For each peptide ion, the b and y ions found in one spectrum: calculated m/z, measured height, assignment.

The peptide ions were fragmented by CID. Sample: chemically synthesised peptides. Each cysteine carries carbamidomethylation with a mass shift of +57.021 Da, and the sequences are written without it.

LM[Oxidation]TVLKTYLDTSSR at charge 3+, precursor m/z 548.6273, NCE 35
175.095[566] y(3) 2+ / 175.119[566] y(1) / 261.127[2142] b(2) / 262.151[568] y(2) / 283.132[640] y(5) 2+ / 339.674[679] y(6) 2+ / 349.183[850] y(3) / 351.715[95] b(6) 2+ / 362.174[1803] b(3) / 402.238[428] b(7) 2+ /
421.206[581] y(7) 2+ / 450.231[2475] y(4) / 461.243[1345] b(4) / 471.730[2412] y(8) 2+ / 483.770[2369] b(8) 2+ / 535.777[1850] y(9) 2+ / 540.312[4074] b(9) 2+ / 565.258[6450] y(5) / 574.327[752] b(5) / 592.320[2436] y(10) 2+ /
597.826[896] b(10) 2+ / 641.854[2910] y(11) 2+ / 648.349[911] b(11) 2+ / 678.342[3994] y(6) / 692.378[9999] y(12) 2+ / 702.422[1012] b(6) / 735.381[906] b(13) 2+ / 765.895[1119] y(13) 2+ / 803.470[362] b(7) / 841.405[353] y(7) /
942.453[443] y(8) / 966.533[547] b(8) / 1070.548[54] y(9) / 1079.617[246] b(9) / 1382.724[15] b(12)

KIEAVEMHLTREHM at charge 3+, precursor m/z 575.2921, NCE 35
186.118[36] b(3) 2+ / 242.186[319] b(2) / 271.171[81] b(5) 2+ / 287.117[255] y(2) / 337.158[62] y(5) 2+ / 371.229[258] b(3) / 401.212[148] b(7) 2+ / 416.160[315] y(3) / 442.266[278] b(4) / 462.229[946] y(7) 2+ /
469.742[841] b(8) 2+ / 526.284[1725] b(9) 2+ / 527.750[2497] y(8) 2+ / 541.334[509] b(5) / 572.261[7] y(4) / 576.808[6] b(10) 2+ / 592.271[252] y(9) 2+ / 641.805[393] y(10) 2+ / 654.858[459] b(11) 2+ / 670.377[928] b(6) /
673.309[1543] y(5) / 677.324[1709] y(11) 2+ / 719.380[641] b(12) 2+ / 741.845[6899] y(12) 2+ / 786.393[1296] y(6) / 787.909[1394] b(13) 2+ / 798.387[9999] y(13) 2+ / 801.417[511] b(7) / 923.452[633] y(7) / 938.476[180] b(8) /
1051.560[81] b(9) / 1054.492[119] y(8) / 1152.608[9] b(10) / 1183.535[121] y(9) / 1282.603[9] y(10) / 1353.640[11] y(11)

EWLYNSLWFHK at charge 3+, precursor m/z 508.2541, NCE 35
142.589[1] y(2) 2+ / 147.113[9] y(1) / 216.124[61] y(3) 2+ / 284.172[40] y(2) / 309.163[368] y(4) 2+ / 316.129[107] b(2) / 365.705[119] y(5) 2+ / 409.221[1886] y(6) 2+ / 429.213[55] b(3) / 431.240[145] y(3) /
466.243[9999] y(7) 2+ / 592.277[35] b(4) / 617.319[342] y(4) / 688.825[668] b(10) 2+ / 697.356[122] y(10) 2+ / 706.320[39] b(5) / 730.404[47] y(5) / 793.352[28] b(6) / 817.436[62] y(6) / 906.436[30] b(7) /
931.478[33] y(7) / 1207.626[1] y(9)

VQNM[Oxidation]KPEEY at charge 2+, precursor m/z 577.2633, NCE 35
182.081[544] y(1) / 228.134[2988] b(2) / 309.157[69] b(5) 2+ / 311.124[331] y(2) / 342.177[470] b(3) / 357.684[33] b(6) 2+ / 406.678[47] y(6) 2+ / 422.205[304] b(7) 2+ / 440.166[104] y(3) / 463.700[552] y(7) 2+ /
486.726[7548] b(8) 2+ / 489.213[1667] b(4) / 527.729[2766] y(8) 2+ / 537.219[3386] y(4) / 617.308[1416] b(5) / 665.314[1359] y(5) / 714.360[162] b(6) / 812.349[1024] y(6) / 843.403[1976] b(7) / 926.392[9999] y(7) /
972.445[1444] b(8) / 1054.451[49] y(8)

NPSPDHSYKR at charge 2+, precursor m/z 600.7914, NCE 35
175.119[492] y(1) / 212.103[1446] b(2) / 299.135[584] b(3) / 303.214[366] y(2) / 324.640[115] b(6) 2+ / 345.688[698] y(5) 2+ / 368.156[60] b(7) 2+ / 396.188[100] b(4) / 403.201[623] y(6) 2+ / 449.688[54] b(8) 2+ /
451.728[1731] y(7) 2+ / 466.277[364] y(3) / 495.244[9999] y(8) 2+ / 511.215[1351] b(5) / 513.736[253] b(9) 2+ / 543.770[5170] y(9) 2+ / 553.309[830] y(4) / 648.274[332] b(6) / 690.368[3381] y(5) / 735.306[139] b(7) /
805.395[374] y(6) / 898.369[170] b(8) / 902.448[6376] y(7) / 989.480[1039] y(8) / 1026.464[1115] b(9) / 1086.533[204] y(9)

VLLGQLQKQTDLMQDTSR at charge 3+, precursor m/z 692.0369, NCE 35
213.160[392] b(2) / 239.616[60] y(4) 2+ / 262.151[577] y(2) / 303.646[324] y(5) 2+ / 326.244[609] b(3) / 363.199[875] y(3) / 369.166[1007] y(6) 2+ / 383.265[307] b(4) / 425.708[578] y(7) 2+ / 440.784[222] b(8) 2+ /
478.226[3608] y(4) / 483.221[474] y(8) 2+ / 511.324[807] b(5) / 533.745[1192] y(9) 2+ / 555.338[2861] b(10) 2+ / 597.775[1307] y(10) 2+ / 606.284[6620] y(5) / 612.851[7123] b(11) 2+ / 624.408[1517] b(6) / 669.393[9999] b(12) 2+ /
725.851[2861] y(12) 2+ / 734.913[4382] b(13) 2+ / 737.325[5439] y(6) / 752.466[1089] b(7) / 782.393[1581] y(13) 2+ / 798.943[1535] b(14) 2+ / 850.409[2881] y(7) / 874.933[2553] y(15) 2+ / 880.561[1599] b(8) / 931.475[7612] y(16) 2+ /
950.496[1122] b(17) 2+ / 965.436[2381] y(8) / 988.018[631] y(17) 2+ / 1008.620[470] b(9) / 1066.483[1071] y(9) / 1109.668[520] b(10) / 1194.542[288] y(10) / 1224.695[366] b(11) / 1322.637[61] y(11) / 1337.779[335] b(12) /
1450.695[27] y(12) / 1468.819[174] b(13)

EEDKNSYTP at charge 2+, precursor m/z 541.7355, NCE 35
217.118[3027] y(2) / 259.092[206] b(2) / 352.148[162] b(6) 2+ / 355.179[58] y(6) 2+ / 380.182[91] y(3) / 433.680[209] b(7) 2+ / 467.214[1027] y(4) / 477.214[610] y(8) 2+ / 484.204[3227] b(8) 2+ / 581.257[36] y(5) /
616.257[107] b(5) / 703.289[43] b(6) / 709.352[574] y(6) / 824.378[629] y(7) / 866.353[2290] b(7) / 967.400[9999] b(8)